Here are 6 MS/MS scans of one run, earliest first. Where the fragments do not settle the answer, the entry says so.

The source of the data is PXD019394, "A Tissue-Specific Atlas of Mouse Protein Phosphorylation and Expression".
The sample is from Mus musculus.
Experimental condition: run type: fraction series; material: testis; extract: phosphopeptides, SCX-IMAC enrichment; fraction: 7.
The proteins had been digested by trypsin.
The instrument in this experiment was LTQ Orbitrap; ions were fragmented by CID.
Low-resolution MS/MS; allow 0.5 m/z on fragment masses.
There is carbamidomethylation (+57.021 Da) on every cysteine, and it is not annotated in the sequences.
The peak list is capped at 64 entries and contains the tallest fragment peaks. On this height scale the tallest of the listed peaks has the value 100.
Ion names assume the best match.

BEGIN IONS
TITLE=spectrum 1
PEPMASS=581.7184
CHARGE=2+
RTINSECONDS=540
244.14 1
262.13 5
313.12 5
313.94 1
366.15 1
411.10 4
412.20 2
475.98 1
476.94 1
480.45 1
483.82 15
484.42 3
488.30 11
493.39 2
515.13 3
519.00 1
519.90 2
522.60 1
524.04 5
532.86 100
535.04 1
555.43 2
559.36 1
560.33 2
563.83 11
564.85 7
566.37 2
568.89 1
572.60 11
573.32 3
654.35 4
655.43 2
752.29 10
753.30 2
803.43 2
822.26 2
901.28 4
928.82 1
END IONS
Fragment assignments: 532.86 p-H3PO4 2+, 572.60 p-H2O 2+, 488.30 y4, 752.29 y6, 262.13 y2, 313.12 b3-H3PO4, 654.35 y6-H3PO4, 411.10 b3, 753.30 y6 13C, 655.43 y6-H3PO4 13C
Top hit: SRS[Phospho]PS[Phospho]PESR, strong, 90%
Intensity explained: 65% | Bonds covered: 3 of 8 | Protein's organism: Mus musculus | Neutral mass: 1161.422 Da

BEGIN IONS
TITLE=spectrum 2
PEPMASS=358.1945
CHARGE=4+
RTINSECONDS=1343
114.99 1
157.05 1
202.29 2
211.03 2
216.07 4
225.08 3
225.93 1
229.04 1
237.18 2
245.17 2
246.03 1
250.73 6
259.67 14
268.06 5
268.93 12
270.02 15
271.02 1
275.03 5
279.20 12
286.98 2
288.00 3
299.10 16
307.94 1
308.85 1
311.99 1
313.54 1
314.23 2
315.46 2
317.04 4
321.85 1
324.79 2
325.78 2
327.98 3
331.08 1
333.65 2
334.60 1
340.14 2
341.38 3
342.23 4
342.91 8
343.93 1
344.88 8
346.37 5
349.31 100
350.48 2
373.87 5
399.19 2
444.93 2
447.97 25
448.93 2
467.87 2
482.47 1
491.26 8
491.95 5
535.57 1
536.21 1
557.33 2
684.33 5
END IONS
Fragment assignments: 447.97 y9 2+, 299.10 y9 3+, 259.67 b5-H2O 2+, 268.93 b5 2+, 342.91 y7 2+, 491.26 y10 2+, 684.33 y7, 373.87 b7 2+, 275.03 b2, 399.19 y8 2+
Top hit: HHSSSPLPGAKPSK, very strong, 98%
Intensity explained: 30% | Bonds covered: 5 of 13 | Protein's organism: Mus musculus | Neutral mass: 1428.749 Da

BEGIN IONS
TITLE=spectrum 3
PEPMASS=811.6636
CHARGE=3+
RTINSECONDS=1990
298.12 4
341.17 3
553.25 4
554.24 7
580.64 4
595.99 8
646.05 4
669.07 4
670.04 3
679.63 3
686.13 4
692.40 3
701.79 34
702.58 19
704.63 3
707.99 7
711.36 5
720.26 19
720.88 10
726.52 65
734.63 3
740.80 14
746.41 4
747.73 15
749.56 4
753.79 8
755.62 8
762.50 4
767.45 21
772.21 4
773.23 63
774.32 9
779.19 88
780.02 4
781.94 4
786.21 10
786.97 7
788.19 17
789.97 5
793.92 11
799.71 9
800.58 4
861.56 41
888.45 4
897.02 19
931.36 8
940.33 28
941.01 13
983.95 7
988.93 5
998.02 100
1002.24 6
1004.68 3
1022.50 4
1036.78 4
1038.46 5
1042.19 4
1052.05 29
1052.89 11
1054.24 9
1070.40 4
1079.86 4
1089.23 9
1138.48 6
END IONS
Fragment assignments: 998.02 y18 2+, 779.19 p-H3PO4 3+, 726.52 y20-H2O 3+, 861.56 y15 2+, 940.33 y17 2+, 897.02 y16 2+, 788.19 y21 3+, 1054.24 y19 2+, 931.36 y8-NH3 or y17-H2O 2+, 554.24 b5, 298.12 a3, 646.05 y11 2+, 341.17 b4-H3PO4
Top hit: AS[Phospho]SIDSASNTELQTHDMSSDEK, weak, 50% or ASS[Phospho]IDSASNTELQTHDMSSDEK, weak, 40%
Protein's organism: Mus musculus | Neutral mass: 2431.969 Da

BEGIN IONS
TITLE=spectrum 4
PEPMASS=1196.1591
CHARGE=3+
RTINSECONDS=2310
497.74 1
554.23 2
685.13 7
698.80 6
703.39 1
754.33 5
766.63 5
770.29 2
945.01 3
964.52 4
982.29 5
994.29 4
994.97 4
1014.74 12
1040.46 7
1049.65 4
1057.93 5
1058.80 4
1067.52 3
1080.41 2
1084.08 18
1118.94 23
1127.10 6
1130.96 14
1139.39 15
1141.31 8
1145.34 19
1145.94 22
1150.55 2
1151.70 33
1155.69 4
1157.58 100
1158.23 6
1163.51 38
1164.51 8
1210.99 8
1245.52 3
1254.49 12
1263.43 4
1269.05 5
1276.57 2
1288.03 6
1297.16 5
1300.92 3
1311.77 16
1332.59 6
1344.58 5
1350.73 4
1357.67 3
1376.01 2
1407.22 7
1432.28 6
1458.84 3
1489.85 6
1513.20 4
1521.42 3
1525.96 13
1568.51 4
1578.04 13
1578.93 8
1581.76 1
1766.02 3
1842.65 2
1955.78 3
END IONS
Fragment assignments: 1163.51 p-H3PO4 3+, 1311.77 y21 2+, 1139.39 y30 3+, 1578.04 b28 2+, 1141.31 y18 2+, 1288.03 b24-H2O 2+, 1057.93 y17 2+, 1297.16 b24 2+, 964.52 b11, 1513.20 b27 2+, 1955.78 b19, 703.39 b8
Top hit: AVSTAAAMSSSS[Phospho]SSS[Phospho]PKEETYEEDREFESQAK, very weak, 25% or AVSTAAAMSSSSS[Phospho]SS[Phospho]PKEETYEEDREFESQAK, very weak, 15% or AVSTAAAMSSSSSS[Phospho]S[Phospho]PKEETYEEDREFESQAK, very weak, 15% or AVSTAAAMS[Phospho]SSSSSS[Phospho]PKEETYEEDREFESQAK, very weak, 5% or other, weak, 40%
Neutral mass: 3585.455 Da

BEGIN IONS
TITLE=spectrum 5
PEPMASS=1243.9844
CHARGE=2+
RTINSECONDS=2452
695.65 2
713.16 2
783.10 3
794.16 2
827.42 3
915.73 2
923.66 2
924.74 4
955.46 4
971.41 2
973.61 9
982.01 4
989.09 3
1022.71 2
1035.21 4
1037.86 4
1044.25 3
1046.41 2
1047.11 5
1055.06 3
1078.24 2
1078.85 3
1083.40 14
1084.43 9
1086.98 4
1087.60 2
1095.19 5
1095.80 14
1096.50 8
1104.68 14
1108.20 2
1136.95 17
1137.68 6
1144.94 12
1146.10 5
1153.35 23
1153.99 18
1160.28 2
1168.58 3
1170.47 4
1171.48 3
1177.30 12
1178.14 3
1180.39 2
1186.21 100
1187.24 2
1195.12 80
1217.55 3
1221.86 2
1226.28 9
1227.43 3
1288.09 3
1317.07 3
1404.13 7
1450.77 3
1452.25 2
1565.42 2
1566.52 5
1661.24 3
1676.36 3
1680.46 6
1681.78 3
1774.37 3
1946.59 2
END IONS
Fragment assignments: 1195.12 p-H3PO4 2+, 1153.35 b10-NH3 or b19 2+, 1095.80 b18 2+, 1104.68 b19-H3PO4 2+, 1083.40 b9, 1084.43 b9 13C, 1404.13 y11, 1680.46 b14, 1170.47 b10, 955.46 b8, 1035.21 y8, 1317.07 y10, 827.42 b7, 1676.36 y14-H3PO4, 1171.48 b10 13C, 1774.37 y14, 1452.25 b12, 1565.42 b13, 713.16 b6
Top hit: KQSQIQNQQSS[Phospho]DLDS[Phospho]DVEDY, strong, 85% or KQSQIQNQQS[Phospho]SDLDS[Phospho]DVEDY, very weak, 10%
Intensity explained: 40% | Bonds covered: 9 of 19 | Protein's organism: Mus musculus | Neutral mass: 2485.954 Da

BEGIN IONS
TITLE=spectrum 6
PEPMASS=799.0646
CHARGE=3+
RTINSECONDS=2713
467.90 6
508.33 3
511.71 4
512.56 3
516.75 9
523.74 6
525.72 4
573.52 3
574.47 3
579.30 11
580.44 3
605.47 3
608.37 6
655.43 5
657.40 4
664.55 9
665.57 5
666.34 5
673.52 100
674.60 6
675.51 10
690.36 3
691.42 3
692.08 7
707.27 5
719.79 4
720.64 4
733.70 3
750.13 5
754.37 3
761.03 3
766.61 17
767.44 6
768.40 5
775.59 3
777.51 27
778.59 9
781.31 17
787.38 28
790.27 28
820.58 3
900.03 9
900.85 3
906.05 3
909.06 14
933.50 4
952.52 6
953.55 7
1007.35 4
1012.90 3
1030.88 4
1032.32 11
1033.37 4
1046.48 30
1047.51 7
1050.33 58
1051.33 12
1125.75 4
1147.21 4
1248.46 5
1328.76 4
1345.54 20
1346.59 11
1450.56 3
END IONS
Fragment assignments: 673.52 y12 2+, 1050.33 b10, 1046.48 y9, 1345.54 y12, 909.06 b17 2+, 1051.33 b10 13C, 1346.59 y12 13C, 1032.32 b10-H2O or b20-H3PO4 2+, 579.30 y5, 675.51 b13 2+, 900.03 b17-H2O 2+, 664.55 y12-H2O 2+ or b6, 516.75 b10-H2O 2+, 1047.51 y9 13C, 952.52 b10-H3PO4, 707.27 y6, 580.44 y5 13C, 820.58 y7
Top hit: SAVKT[Phospho]PEASVPTTPELQPFTSK, moderate, 65% or S[Phospho]AVKTPEASVPTTPELQPFTSK, very weak, 30%
Protein's organism: Mus musculus | Neutral mass: 2394.172 Da